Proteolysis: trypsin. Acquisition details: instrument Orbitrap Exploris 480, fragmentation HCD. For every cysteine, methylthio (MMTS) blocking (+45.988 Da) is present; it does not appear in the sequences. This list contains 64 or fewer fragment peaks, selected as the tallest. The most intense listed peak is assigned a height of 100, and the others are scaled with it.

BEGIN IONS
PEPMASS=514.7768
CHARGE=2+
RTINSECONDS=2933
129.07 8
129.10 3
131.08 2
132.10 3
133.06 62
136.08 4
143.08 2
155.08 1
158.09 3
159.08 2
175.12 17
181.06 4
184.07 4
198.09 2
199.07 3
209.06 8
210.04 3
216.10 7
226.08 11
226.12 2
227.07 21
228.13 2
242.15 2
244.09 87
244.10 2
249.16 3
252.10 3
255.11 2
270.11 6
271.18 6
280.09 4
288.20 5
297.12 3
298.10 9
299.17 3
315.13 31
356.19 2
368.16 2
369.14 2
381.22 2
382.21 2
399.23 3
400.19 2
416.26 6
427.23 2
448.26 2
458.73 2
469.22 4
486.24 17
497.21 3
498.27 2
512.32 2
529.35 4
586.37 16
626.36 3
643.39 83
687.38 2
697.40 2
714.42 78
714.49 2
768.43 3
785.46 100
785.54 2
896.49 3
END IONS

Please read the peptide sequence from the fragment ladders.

Given a precursor m/z of 514.7768 and a charge of 2+, the neutral mass equals 1027.539 Da.

y ladder as read from the C-terminus, with water plus a proton (19.018) as the base:
y1 175.12: +156.10 = R
y2 288.20: +113.08 = L/I
y3 416.26: +128.06 = Q
y4 529.35: +113.09 = L/I
y5 586.37: +57.02 = G
y6 643.39: +57.02 = G
y7 714.42: +71.03 = A
y8 785.46: +71.04 = A
How far from the last y ion to MH+? 243.09 = maybe D + Q, or E + N, or G + W; order not shown

b ions, from the N-terminus, starting at a proton (1.007):
b2 244.09: +243.08 = maybe D + Q, or E + N, or G + W; order not shown
b3 315.13: +71.04 = A

The steps fix [243.08]AAGGLQLR, where a mass stands for residues that they leave open. L = Leu or Ile.

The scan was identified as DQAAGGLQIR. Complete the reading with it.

The gap of 243.08 is DQ, calculated 243.086.
Calculated mass 1027.541 Da; observed 1027.539 Da.

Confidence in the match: 99%
Peak assignments: 175.12 (y1), 288.20 (y2), 416.26 (y3), 529.35 (y4), 586.37 (y5), 643.39 (y6), 714.42 (y7), 785.46 (y8), 244.09 (b2), 315.13 (b3), 158.09 (y1-17), 271.18 (y2-17), 399.23 (y3-17), 512.32 (y4-17), 626.36 (y6-17), 697.40 (y7-17), 768.43 (y8-17), 896.49 (y9-17), 226.08 (b2-18), 227.07 (b2-17), 297.12 (b3-18), 298.10 (b3-17), 368.16 (b4-18), 369.14 (b4-17), 216.10 (a2), 129.07 (internal-AG), 143.08 (internal-AA), 228.13 (internal-GGL), 242.15 (internal-LQ), 299.17 (internal-GLQ), 356.19 (internal-GGLQ)